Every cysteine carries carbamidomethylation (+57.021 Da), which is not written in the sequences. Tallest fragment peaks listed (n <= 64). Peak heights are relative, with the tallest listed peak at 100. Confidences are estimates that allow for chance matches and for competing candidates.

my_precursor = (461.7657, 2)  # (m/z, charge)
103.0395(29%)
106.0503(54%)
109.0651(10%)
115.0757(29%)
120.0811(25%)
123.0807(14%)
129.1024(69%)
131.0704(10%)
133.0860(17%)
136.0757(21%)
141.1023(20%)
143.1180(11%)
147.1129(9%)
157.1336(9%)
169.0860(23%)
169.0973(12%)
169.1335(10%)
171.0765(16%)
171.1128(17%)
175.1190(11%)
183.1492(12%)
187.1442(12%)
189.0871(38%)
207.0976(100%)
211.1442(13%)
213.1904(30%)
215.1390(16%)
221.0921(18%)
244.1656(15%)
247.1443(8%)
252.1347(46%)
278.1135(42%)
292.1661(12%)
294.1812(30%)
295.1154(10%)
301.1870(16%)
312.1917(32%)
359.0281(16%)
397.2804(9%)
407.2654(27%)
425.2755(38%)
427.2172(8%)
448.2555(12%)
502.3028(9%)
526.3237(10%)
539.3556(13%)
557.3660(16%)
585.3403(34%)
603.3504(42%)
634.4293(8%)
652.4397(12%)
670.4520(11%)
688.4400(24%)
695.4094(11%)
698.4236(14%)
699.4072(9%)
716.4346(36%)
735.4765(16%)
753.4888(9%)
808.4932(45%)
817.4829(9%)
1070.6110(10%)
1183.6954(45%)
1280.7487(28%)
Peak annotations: 106.05 (y1) | 136.08 (imm. Y) | 189.09 (y2-H2O) | 207.10 (y2) | 292.17 (b2) | 294.18 (int(PLT-H2O)) | 312.19 (int(PLT)) | 425.28 (int(PLTI)) | 502.30 (b4) | 526.32 (int(PLTIT)) | 585.34 (b5-H2O) | 603.35 (b5) | 688.44 (a6) | 698.42 (b6-H2O) | 699.41 (b6-NH3) | 716.43 (b6) | 817.48 (b7)
Best hit: KYPLTITS
Chance of being right: 0.99
Alternative assignments: nothing close
PTMs: none; Molecular formula: C43H71N9O13; Intensity explained: 37%; Cleavages seen: 5 of 7; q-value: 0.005; Precursor neutral mass: 921.517 Da; Residues whose order the peaks leave open: K1-Y2, P3-L4

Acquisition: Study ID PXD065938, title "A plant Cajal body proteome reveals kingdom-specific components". Sample origin: Nicotiana benthamiana. Conditions of this sample: material: leaf; extract: streptavidin-enriched biotinylated proteins; treatment: biotin labelling; method: Q Exactive HF, top7; pooled peak list. Protease: trypsin. Fragments with a clear isotope pattern were recalculated as singly charged ions.